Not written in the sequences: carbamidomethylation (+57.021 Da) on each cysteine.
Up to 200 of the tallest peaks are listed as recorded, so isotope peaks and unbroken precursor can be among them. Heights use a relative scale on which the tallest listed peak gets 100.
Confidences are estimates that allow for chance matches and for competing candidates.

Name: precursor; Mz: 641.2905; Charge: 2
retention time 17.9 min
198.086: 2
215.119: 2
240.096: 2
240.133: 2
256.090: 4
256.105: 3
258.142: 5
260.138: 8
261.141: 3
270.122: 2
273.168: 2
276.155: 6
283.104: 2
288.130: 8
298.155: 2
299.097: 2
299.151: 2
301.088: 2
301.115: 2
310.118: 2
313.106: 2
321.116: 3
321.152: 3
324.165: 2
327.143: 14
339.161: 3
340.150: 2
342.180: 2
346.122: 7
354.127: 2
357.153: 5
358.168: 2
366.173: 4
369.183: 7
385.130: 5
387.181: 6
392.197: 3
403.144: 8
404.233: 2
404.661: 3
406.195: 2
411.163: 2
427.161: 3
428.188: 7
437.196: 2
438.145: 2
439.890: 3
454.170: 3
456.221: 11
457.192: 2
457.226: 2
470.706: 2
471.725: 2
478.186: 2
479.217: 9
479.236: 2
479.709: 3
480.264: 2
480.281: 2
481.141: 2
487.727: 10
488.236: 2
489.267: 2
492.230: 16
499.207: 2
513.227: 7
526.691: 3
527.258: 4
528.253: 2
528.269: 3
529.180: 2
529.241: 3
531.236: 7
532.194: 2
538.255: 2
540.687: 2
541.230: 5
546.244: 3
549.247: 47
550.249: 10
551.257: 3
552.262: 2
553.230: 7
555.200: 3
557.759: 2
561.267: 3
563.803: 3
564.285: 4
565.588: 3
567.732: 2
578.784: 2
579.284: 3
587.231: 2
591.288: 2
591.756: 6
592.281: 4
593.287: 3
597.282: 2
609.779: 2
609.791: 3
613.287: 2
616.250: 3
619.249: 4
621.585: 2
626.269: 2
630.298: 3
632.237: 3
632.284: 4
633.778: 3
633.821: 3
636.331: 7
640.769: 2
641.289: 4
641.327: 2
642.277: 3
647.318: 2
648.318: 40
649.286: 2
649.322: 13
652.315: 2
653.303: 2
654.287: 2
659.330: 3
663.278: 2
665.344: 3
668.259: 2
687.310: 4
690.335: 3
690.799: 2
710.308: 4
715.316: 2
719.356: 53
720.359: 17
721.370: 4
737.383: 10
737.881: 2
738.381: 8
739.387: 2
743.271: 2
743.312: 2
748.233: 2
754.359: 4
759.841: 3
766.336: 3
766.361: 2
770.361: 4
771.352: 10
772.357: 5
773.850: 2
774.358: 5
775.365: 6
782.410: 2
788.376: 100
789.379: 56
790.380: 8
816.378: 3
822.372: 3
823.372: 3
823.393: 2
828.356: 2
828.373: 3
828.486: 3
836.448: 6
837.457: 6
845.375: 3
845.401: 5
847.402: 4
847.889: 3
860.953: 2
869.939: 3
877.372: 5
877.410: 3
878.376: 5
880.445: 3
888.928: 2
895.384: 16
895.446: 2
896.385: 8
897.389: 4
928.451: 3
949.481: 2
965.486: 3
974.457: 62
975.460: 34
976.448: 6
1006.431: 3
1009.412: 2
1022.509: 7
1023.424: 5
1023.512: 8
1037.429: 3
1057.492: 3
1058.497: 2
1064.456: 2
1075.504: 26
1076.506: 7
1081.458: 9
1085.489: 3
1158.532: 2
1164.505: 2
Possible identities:
1) VTW[+15.9949]CAVGSEEK (medium)
Observed mass: 1280.566 Da
Fragment ions: 276.155 y2 +EK | 492.230 y4 +SE | 549.247 y5 +G | 648.318 y6 +V | 719.356 y7 +A | 1081.458 y9 +W[+15.9949]C | 541.230 y9^2+ | 591.756 y10^2+ +T | 877.372 b8 | 1006.431 b9 +E | 258.142 y2-H2O | 387.181 y3-H2O | 531.236 y5-H2O | 630.298 y6-H2O | 1164.505 y10-H2O | 616.250 b5-H2O | 715.316 b6-H2O | 632.284 precursor-H2O^2+ | 641.289 precursor^2+ | 346.122 SEE internal | 403.144 GSEE internal | 550.249 y5 M+1 | 551.257 y5 M+2 | 552.262 y5 M+3 | 649.322 y6 M+1 | 720.359 y7 M+1 | 878.376 b8 M+1

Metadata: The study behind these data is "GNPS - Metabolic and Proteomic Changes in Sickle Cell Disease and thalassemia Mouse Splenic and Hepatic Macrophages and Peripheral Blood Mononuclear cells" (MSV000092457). Sample species: Mus musculus. Sample details: material: spleen macrophages; health: beta-thalassemia; genotype: Hbbth3/+ (heterozygous beta1/beta2 globin deletion). The digesting enzyme was trypsin. Measured on timsTOF Pro 2.